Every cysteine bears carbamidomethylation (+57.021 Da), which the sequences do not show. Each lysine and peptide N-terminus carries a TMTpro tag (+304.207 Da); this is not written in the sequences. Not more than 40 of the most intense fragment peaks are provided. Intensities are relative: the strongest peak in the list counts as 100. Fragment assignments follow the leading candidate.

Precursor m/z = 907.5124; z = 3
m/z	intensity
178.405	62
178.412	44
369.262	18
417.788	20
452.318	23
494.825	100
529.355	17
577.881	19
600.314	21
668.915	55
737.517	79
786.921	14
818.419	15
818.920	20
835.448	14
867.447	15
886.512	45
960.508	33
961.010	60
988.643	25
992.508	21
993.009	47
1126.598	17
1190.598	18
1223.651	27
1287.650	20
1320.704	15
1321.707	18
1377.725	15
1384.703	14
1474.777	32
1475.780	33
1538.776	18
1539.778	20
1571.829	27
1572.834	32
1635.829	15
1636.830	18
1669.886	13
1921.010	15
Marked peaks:
y10 1190.598
y11 +P 1287.650
y12 +P 1384.703
y14 +PG 1538.776
y15 +P 1635.829
y15++ 818.419
y19++ 992.508
b1 +K 737.517
b1++ 369.262
b2++ +P 417.788
b4 +PG 988.643
b4++ 494.825
b8++ 668.915
y10-CH4SO 1126.598
y11-CH4SO 1223.651
y12-CH4SO 1320.704
y13-CH4SO 1377.725
y14-CH4SO 1474.777
y15-CH4SO 1571.829
y19-CH4SO++ 960.508
y15++ isotope 818.920
y19-CH4SO++ isotope 961.010
y19++ isotope 993.009
y12-CH4SO isotope 1321.707
y14-CH4SO isotope 1475.780
y14 isotope 1539.778
y15-CH4SO isotope 1572.834
y15 isotope 1636.830
ID: KPPGPPPGPPPPQVVQM[+15.9949]YGR (fairly high)
Chemical formula: C113[13C]14H200N28[15N]4O31S
Precursor mass error: +0.9 ppm
Explained intensity: 73%
Backbone bonds with an ion: 8 of 19
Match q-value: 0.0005
Protein's organism: Homo sapiens
Precursor neutral mass: 2719.515 Da

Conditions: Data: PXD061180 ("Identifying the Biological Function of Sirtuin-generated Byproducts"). organism=Homo sapiens. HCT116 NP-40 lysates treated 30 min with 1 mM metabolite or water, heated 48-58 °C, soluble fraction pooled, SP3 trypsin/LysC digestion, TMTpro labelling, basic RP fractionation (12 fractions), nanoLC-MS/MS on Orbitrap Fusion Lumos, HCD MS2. Enzyme: trypsin. Acquired on Orbitrap Fusion Lumos with HCD.